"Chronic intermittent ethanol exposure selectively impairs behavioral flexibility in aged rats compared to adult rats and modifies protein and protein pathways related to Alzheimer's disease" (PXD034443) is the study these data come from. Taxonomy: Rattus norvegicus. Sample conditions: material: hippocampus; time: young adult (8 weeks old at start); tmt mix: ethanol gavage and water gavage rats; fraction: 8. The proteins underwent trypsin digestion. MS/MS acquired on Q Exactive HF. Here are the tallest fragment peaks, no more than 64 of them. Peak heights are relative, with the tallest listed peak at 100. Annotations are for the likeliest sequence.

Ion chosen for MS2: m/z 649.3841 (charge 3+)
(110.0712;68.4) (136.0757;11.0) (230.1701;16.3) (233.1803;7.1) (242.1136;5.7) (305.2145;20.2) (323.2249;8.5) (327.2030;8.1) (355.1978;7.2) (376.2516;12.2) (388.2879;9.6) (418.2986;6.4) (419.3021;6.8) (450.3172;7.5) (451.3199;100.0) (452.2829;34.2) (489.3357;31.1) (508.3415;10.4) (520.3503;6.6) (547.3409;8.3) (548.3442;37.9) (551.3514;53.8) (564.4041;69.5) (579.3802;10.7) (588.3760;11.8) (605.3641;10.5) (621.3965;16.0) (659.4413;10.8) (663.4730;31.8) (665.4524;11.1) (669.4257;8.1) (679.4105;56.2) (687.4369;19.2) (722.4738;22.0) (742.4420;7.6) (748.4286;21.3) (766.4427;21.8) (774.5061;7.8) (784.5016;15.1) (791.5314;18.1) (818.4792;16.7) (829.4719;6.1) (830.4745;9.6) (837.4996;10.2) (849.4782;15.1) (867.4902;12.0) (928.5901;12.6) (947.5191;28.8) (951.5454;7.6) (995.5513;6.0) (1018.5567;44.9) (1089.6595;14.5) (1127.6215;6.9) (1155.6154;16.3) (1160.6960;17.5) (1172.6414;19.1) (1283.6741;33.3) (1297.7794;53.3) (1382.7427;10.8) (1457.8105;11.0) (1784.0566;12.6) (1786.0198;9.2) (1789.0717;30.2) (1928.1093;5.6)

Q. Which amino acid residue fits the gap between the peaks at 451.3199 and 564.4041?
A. The gap amounts to 113.0842; the matching residue is leucine or isoleucine (L/I) at residue mass 113.0841.

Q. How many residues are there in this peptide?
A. The peptide is 12 residues long.

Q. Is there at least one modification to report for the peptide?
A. Yes, the peptide is modified: a TMTpro tag on the N-terminus and a TMTpro tag on K12.

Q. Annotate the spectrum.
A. 451.3199: y1 +K(+304.21); 564.4041: y2 +I; 663.4730: y3 +V; 791.5314: y4 +Q; 928.5901: y5 +H; 1457.8105: y10; 376.2516: b1 +(+304.21)-A; 489.3357: b2 +L; 687.4369: b4 +PT; 818.4792: b5 +M; 947.5191: b6 +E; 1018.5567: b7 +A; 1155.6154: b8 +H; 1283.6741: b9 +Q; 1382.7427: b10 +V; 774.5061: y4-17; 669.4257: b4-18; 659.4413: a4; 1127.6215: a8; 110.0712: imm H; 305.2145: tag ion

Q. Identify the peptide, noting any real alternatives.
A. (+304.21)-ALPTMEAHQVIK(+304.21) (99%)